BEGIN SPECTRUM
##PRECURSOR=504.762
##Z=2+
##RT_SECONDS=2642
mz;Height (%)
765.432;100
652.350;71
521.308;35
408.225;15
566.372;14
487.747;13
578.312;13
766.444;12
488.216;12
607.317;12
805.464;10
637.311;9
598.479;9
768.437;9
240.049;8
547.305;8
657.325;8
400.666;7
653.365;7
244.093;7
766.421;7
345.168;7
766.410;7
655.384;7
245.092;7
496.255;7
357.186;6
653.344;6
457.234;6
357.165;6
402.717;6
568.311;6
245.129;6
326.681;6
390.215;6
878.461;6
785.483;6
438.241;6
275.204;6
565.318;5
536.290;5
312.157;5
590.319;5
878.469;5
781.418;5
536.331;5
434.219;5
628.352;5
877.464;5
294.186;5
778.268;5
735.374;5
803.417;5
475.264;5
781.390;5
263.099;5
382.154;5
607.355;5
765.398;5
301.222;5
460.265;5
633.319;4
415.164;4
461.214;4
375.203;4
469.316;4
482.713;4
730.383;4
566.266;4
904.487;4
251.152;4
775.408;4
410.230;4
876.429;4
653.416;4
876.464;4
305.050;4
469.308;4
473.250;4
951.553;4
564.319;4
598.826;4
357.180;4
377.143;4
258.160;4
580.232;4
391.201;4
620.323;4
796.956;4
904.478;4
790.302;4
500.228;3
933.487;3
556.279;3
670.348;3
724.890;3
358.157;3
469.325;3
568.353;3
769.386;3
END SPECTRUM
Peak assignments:
b(2)+ 244.09
y(2)+ 294.19
y(5)++ 326.68
b(3)+ 357.18
internal INF 375.20
y(3)-H2O+ 390.22
y(3)-NH3+ 391.20
y(3)+ 408.23
b(4)+ 488.22
parent-NH3++ 496.26
y(4)+ 521.31
y(5)+ 652.35
y(6)+ 765.43
y(7)-NH3+ 876.46
Proposed peptide: DQLMINFK
Reliability: probable
Runners-up: nothing close
Mods: none | Intensity explained: 37% | Bonds covered: 5 of 7 | Protein: Aminopeptidase (NEF87_002582, A0ABY6HVA7) | Precursor neutral mass: 1007.509 Da | Order taken from the database: D1-Q2, F7-K8

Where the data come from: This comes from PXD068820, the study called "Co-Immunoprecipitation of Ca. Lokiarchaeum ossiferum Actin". Sample organism: Candidatus Lokiarchaeum ossiferum. The sample: material: formaldehyde-crosslinked cell lysate; treatment: IgG beads (control); extract: immunoprecipitation, on-bead digest. enzyme=trypsin. The mass spectrometer used for acquisition was timsTOF HT.